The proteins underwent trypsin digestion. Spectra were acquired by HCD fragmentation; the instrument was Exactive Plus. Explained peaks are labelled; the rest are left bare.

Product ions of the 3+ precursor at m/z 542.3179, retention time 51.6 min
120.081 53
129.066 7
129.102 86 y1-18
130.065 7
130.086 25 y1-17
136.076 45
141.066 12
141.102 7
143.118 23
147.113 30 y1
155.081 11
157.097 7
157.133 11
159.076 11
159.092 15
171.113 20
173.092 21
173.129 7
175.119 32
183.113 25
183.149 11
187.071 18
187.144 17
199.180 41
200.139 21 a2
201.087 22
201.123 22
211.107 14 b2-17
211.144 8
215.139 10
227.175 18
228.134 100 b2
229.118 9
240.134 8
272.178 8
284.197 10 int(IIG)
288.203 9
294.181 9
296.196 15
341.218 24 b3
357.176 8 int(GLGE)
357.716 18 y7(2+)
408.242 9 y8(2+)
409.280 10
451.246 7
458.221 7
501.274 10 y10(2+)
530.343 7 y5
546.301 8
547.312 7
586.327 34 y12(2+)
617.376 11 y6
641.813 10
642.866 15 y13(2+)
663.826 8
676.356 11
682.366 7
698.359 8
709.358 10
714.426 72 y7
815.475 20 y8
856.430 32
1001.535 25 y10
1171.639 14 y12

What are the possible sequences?
LNIIGLGETPSGGLRK
Posterior probability: 0.99